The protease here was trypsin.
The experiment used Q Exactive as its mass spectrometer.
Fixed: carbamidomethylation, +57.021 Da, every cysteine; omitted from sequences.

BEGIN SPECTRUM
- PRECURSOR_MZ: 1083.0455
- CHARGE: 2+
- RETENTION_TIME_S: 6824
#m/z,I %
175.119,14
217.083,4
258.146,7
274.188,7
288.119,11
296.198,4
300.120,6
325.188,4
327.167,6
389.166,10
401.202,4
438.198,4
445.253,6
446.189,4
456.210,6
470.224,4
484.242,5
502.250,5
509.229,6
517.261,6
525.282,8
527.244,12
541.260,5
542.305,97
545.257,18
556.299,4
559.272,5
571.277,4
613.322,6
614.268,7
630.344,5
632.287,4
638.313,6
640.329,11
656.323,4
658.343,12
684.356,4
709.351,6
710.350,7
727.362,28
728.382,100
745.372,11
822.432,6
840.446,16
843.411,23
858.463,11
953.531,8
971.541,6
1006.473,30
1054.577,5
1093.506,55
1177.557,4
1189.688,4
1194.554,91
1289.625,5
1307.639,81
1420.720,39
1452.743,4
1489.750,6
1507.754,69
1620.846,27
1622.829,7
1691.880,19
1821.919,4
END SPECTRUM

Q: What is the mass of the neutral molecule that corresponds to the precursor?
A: M = (m/z − 1.00728) × 2 = 2164.076 Da.

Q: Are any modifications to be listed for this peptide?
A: No modification to report.

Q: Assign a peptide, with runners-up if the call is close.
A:
- GVTSEALSLLTSYDWPGNVR: confident

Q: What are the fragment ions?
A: y1 (175.119); y2 (274.188); y4 (445.253); y5 (542.305); y6 (728.382); y7 (843.411); y8 (1006.473); y9 (1093.506); y10 (1194.554); y11 (1307.639); y12 (1420.720); y13 (1507.754); y14 (1620.846); y15 (1691.880); b3 (258.146); b6 (545.257); b7 (658.343); b8 (745.372); b9 (858.463); b10 (971.541); y5-NH3 (525.282); y11-H2O (1289.625); y13-H2O (1489.750); b4-H2O (327.167); b5-H2O (456.210); b6-H2O (527.244); b7-H2O (640.329); b8-H2O (727.362); b9-H2O (840.446); b10-H2O (953.531); b11-H2O (1054.577); a6 (517.261); a7 (630.344); int. SE (217.083); int. SEA (288.119); int. TSEA (389.166); int. SEAL (401.202)

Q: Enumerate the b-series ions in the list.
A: b3, b6, b7, b8, b9 and b10.

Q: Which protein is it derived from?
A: DNA-binding transcriptional regulator NtrC (EHO51_00945, A0A3G8M3C9, Methylocystis rosea), residues 345 to 364.